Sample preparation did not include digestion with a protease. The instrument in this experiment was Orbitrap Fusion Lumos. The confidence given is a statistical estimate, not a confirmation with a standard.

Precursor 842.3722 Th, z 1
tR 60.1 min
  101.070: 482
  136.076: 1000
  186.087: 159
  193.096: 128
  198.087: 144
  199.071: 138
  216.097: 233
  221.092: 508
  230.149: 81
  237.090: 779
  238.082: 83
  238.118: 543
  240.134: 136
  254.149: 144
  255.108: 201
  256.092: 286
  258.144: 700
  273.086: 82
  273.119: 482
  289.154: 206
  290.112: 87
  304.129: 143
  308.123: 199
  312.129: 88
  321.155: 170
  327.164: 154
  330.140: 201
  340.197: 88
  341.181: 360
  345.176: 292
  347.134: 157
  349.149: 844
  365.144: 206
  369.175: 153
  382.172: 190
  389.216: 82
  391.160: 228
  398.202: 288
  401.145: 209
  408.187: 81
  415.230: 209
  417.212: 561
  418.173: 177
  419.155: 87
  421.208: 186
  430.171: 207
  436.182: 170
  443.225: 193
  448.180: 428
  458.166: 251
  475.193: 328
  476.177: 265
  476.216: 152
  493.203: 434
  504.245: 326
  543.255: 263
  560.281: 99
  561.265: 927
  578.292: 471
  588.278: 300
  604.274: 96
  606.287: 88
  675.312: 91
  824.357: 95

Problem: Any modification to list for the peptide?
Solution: No.

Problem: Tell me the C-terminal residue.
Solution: Methionine, symbol M.

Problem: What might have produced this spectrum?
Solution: {"YGQSGISM": 0.98}

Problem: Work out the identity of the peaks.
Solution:
| m/z | ion |
|---|---|
| 101.070 | imm. Q |
| 136.076 | imm. Y |
| 193.096 | a2 |
| 221.092 | b2 |
| 237.090 | y2 |
| 240.134 | internal SGI-H2O |
| 255.108 | internal GQS-H2O |
| 258.144 | internal SGI |
| 273.119 | internal GQS |
| 321.155 | a3 |
| 330.140 | internal GQSG |
| 345.176 | internal SGIS |
| 349.149 | b3 |
| 408.187 | a4 |
| 418.173 | b4-H2O |
| 419.155 | b4-NH3 |
| 436.182 | b4 |
| 475.193 | b5-H2O |
| 476.177 | b5-NH3 |
| 476.216 | y5-H2O |
| 493.203 | b5 |
| 578.292 | a6 |
| 588.278 | b6-H2O |
| 604.274 | y6-H2O |
| 606.287 | b6 |
| 675.312 | b7-H2O |
| 824.357 | p-H2O |

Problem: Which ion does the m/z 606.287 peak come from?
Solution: That's b6 at m/z 606.287, in other words the first 6 residues (YGQSGI), charge 1+.